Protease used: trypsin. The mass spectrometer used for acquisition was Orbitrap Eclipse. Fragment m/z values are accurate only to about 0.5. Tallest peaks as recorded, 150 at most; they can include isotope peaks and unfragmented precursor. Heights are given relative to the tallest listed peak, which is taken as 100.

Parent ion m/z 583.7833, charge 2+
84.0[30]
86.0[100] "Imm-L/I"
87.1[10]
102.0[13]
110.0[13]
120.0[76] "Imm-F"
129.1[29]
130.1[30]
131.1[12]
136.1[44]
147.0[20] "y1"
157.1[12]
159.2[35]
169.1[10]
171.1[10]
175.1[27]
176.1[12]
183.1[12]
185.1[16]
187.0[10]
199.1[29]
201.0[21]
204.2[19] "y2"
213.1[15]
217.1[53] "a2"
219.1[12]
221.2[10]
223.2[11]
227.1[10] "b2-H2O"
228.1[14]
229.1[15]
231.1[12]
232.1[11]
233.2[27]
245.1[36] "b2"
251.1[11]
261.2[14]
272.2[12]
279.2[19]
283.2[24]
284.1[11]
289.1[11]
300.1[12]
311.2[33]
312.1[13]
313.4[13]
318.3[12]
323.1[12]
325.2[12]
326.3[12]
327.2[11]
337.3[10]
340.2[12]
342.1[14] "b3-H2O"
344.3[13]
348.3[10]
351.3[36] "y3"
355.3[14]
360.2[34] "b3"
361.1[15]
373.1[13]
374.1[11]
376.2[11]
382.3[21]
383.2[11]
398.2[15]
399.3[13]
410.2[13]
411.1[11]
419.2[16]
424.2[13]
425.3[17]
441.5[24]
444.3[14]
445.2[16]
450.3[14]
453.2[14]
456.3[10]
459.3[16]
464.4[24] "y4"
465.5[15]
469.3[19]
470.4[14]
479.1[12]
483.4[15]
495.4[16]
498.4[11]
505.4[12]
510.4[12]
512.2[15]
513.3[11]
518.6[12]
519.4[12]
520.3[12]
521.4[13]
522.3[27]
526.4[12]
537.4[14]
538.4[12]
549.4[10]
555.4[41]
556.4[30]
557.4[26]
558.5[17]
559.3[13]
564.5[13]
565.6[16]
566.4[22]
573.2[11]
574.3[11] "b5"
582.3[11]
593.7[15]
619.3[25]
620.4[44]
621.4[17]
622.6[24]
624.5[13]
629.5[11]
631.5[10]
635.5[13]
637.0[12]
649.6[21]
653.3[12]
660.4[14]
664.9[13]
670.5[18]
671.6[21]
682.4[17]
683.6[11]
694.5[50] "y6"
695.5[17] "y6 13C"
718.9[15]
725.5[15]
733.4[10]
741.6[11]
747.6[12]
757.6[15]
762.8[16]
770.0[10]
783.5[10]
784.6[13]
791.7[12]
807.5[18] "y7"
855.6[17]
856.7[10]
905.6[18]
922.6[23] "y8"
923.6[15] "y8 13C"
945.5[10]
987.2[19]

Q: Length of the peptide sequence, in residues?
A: Its length is 10 residues.

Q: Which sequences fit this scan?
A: DEDLTELFGK (confidence 0.99)

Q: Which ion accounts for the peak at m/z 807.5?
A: What appears at m/z 807.5 is y7, namely the last 7 residues (LTELFGK), charge 1+.

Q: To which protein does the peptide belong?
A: Eukaryotic translation initiation factor 3 subunit G (TGME49_294670, A0A125YLN3), residues 207 to 216.

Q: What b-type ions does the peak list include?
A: b2, b3 and b5.